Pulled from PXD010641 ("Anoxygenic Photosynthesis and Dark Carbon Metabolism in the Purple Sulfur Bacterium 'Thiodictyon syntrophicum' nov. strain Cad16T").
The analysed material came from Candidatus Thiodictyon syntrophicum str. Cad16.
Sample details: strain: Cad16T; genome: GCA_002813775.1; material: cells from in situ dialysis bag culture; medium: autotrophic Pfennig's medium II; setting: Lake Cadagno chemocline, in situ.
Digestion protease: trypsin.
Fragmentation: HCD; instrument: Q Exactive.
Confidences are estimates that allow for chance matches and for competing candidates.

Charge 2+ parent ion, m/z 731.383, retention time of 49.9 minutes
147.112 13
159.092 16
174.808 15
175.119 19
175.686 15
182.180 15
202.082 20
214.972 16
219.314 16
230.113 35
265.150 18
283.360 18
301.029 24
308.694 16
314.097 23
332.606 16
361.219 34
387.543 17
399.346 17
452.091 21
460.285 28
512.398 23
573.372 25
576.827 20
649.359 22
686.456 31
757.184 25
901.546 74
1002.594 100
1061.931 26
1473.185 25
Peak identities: 175.119 [y(1)], 361.219 [y(3)], 460.285 [y(4)], 573.372 [y(5)], 686.456 [y(6)], 901.546 [y(8)], 1002.594 [y(9)], 202.082 [b(2)], 314.097 [b(3)-NH3], 230.113 [int TQ]
ID: SNEETQSLIVSVR
ID confidence: 99%
Theoretical neutral mass: 1460.7471 Da
From protein: Glycine zipper domain-containing protein (THSYN_32480, A0A2K8UJM2)
Protein positions: 143-155
Species: Candidatus Thiodictyon
Precursor neutral mass: 1460.751 Da